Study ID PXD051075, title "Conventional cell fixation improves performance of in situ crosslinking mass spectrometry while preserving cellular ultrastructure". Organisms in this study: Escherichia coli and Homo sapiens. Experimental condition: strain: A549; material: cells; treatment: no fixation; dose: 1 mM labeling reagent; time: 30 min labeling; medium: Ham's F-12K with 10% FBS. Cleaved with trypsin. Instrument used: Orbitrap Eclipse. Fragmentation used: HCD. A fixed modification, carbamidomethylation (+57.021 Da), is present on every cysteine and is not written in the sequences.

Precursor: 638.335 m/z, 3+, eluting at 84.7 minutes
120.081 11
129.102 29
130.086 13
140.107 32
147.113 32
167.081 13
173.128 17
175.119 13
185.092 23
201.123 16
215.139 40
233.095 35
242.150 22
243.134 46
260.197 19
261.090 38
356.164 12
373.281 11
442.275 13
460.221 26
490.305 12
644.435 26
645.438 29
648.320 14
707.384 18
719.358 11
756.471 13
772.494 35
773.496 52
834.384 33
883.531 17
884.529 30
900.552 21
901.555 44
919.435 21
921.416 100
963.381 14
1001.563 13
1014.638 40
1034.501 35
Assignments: 147.113 = y1 +K, 129.102 = y1-18, 130.086 = y1-17, 201.123 = a2
Plausible peptides:
1. IDK(+56.03)VNEIVETNRPDSK	35%
2. EIMSEEIALQEKHNLK picked at isotope +1	10%
Another sequence also explains some of the peaks.
Measured neutral mass: 1911.983 Da